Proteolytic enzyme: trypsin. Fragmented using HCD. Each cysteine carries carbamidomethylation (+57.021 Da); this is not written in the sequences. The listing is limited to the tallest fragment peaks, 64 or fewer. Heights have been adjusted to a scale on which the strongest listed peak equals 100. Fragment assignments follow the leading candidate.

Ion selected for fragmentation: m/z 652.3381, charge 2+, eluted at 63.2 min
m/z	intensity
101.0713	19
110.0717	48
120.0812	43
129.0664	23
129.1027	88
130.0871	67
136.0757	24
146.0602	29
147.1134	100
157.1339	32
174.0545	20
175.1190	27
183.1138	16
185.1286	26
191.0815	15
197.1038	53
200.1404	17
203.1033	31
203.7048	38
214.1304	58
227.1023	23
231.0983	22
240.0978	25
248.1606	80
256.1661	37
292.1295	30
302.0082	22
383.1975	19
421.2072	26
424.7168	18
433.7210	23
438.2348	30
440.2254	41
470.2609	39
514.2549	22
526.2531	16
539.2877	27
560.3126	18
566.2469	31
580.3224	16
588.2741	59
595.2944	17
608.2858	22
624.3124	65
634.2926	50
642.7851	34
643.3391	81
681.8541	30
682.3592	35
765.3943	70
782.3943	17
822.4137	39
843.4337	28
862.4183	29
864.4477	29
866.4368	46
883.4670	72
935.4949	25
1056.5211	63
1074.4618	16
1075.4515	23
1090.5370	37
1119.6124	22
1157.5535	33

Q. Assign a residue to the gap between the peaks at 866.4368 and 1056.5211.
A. The observed gap, 190.0843, agrees with the residue mass of tryptophan (W) with oxidation to kynurenine, 190.0742.

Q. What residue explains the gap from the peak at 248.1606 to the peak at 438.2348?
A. The residue mass of tryptophan (W) with oxidation to kynurenine is 190.0742, which matches the gap of 190.0742.

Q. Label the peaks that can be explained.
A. 147.1134 y1 +K, 248.1606 y2 +T, 438.2348 y3 +W[Trp->Kynurenin], 539.2877 y4 +T, 864.4477 y7 +PDI, 1090.5370 y9 +PE, 214.1304 b2 +GR, 440.2254 b4 +PE, 765.3943 b7 +PDI, 383.1975 b7²⁺, 866.4368 b8 +T, 433.7210 b8²⁺, 1056.5211 b9 +W[Trp->Kynurenin], 1157.5535 b10 +T, 129.1027 y1-H2O, 130.0871 y1-NH3, 421.2072 y3-NH3, 197.1038 b2-NH3, 634.2926 b6-H2O, 424.7168 b8-H2O²⁺, 643.3391 p-H2O²⁺, 227.1023 int(PE), 292.1295 int(TW[Trp->Kynurenin])

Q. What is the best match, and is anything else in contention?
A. GRPEPDITW[Trp->Kynurenin]TK
Estimated probability: 90%

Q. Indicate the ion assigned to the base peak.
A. m/z 147.1134: y1, the last residue (K), charge 1+.